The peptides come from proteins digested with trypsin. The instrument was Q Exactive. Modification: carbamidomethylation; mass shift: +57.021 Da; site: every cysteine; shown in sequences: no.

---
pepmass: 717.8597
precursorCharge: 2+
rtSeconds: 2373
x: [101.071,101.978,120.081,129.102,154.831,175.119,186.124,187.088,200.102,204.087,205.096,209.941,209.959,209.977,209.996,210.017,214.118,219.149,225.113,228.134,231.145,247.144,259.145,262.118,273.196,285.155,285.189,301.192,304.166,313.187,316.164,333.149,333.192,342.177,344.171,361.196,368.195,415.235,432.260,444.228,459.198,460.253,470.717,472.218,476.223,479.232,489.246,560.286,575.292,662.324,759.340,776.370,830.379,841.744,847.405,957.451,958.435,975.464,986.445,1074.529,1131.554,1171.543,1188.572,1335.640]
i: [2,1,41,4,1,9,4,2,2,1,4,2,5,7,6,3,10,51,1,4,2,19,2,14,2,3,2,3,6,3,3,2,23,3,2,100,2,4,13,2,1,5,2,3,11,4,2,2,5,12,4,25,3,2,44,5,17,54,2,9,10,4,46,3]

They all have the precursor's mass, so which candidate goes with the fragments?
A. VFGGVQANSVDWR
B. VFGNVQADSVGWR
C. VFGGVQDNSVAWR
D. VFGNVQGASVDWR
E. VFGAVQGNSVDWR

Option: A; peptide: VFGGVQANSVDWR. b and y ions matched to peaks: 15 for A, 8 for B, 11 for C, 11 for D and 12 for E.

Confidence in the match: 0.99
Ions assigned: y2 = 361.196, y8 = 975.464, a2 = 219.149, y11 = 1188.572, y7 = 847.405, immonium F = 120.081, y6 = 776.370, b2 = 247.144, y8-NH3 = 958.435, int FGG = 262.118, a5 = 432.260, y5 = 662.324, y3 = 476.223, y10 = 1131.554, int GGV = 214.118, b11 = 1074.529, y1 = 175.119, b3 = 304.166, y4 = 575.292, y8-H2O = 957.451, b5 = 460.253, int VQ = 228.134, int FG = 205.096, y8-H2O++ = 479.232, y11-NH3 = 1171.543, y6-NH3 = 759.340, int GGVQ = 342.177, int GVQ = 285.155, y7-NH3 = 830.379, y12 = 1335.640, y2-NH3 = 344.171, int QA = 200.102, immonium Q = 101.071, y3-NH3 = 459.198